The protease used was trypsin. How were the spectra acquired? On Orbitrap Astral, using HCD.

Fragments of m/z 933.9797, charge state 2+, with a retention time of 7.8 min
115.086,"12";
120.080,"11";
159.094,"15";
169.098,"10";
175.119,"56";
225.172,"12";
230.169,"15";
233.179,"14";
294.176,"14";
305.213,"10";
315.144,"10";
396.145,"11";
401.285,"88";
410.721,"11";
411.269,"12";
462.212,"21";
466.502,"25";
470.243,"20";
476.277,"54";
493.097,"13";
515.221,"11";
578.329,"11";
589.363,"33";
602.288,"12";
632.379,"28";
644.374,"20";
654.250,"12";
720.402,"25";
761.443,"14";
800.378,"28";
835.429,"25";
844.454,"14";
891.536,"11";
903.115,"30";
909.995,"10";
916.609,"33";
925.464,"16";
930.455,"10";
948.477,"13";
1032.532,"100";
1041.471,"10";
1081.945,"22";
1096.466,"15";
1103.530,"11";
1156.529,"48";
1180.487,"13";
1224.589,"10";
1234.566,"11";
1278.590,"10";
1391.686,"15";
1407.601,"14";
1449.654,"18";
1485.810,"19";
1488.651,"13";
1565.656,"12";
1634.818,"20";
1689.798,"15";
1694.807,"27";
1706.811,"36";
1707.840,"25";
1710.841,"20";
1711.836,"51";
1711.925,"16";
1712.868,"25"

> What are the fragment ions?
y1 = 175.119; whole tag = 305.213; y3 = 401.285; b2 = 476.277; b3 = 589.363; y5 = 644.374; b4 = 720.402; b5 = 835.429; y7 = 844.454; p-NH3++ = 925.464; y9 = 1032.532; y11 = 1278.590; y12 = 1391.686; b11-NH3 = 1449.654

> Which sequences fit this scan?
[TMTpro]-GNLMDTSAEQDLIR (very high)

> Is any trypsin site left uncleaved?
Missed cleavages: none.

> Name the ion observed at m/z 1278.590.
That peak, m/z 1278.590, is y11: the last 11 residues (MDTSAEQDLIR), charge 1+.

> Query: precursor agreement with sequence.
Referenced to the computed m/z of 933.9812, the error is -1.6 ppm.